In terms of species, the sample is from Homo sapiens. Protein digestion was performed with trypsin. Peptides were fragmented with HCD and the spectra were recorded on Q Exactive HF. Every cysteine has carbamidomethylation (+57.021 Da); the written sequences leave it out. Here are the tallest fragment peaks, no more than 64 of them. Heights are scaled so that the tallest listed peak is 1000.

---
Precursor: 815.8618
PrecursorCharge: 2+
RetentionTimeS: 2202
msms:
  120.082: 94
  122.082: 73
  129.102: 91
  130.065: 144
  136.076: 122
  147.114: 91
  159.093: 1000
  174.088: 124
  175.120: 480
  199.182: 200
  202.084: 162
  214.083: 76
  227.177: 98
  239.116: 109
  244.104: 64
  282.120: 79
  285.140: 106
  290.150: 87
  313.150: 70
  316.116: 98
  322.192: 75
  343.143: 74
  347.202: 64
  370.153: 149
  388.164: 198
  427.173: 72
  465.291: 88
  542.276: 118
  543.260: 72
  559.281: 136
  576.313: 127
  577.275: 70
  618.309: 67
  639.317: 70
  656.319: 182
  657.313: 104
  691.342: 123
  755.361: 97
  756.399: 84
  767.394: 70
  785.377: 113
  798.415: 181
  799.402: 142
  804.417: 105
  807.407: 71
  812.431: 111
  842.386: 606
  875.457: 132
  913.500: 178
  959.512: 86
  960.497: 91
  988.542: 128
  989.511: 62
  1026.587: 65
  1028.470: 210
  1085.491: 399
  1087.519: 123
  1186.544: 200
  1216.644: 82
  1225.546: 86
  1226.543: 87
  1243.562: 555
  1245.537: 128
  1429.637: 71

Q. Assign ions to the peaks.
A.
y1 +R	175.120
y2 +F	322.192
y4 +GY	542.276
y5 +N	656.319
y7 +GE	842.386
y8 +W	1028.470
y9 +G	1085.491
y10 +T	1186.544
y11 +G	1243.562
y12 +W	1429.637
b2 +NS	202.084
b3 +W	388.164
y11-18	1225.546
y11-17	1226.543
b3-18	370.153
b4-18	427.173
a2	174.088
F immonium	120.082
Y immonium	136.076
W immonium	159.093

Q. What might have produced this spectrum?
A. NSWGTGWGENGYFR, probability 99%

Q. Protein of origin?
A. Dipeptidyl peptidase 1 (CTSC, P53634), residues 427 to 440.

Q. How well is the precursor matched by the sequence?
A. The calculated value is m/z 815.8553, and the resulting error is +8.0 ppm.